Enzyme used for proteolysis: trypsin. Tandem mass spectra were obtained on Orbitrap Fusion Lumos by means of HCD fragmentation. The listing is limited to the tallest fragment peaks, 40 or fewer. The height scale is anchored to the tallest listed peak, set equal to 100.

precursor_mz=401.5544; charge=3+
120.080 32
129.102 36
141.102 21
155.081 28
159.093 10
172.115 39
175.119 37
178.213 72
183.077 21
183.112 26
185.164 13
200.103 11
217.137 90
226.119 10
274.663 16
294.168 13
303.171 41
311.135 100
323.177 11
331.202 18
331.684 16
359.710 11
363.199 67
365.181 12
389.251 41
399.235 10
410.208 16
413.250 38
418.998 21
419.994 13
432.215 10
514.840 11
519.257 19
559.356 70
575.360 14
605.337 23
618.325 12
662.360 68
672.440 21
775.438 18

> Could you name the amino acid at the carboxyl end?
Arginine, symbol R.

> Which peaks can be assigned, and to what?
ion	m/z
y1 +R	175.12
y3 +TS	363.20
y4 +K[+114.0429]	605.34
y4^2	303.17
y5 +G	662.36
y5^2	331.68
y6 +L	775.44
y4-18^2	294.17
b2-18	183.08
b3-18	311.14
b4-18	410.21
internal-LGK[+114.0429]	413.25

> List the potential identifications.
EAQVLGK[+114.0429]TSR 0.99

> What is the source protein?
Rhotekin (RTKN, Q9BST9), residues 94 to 103.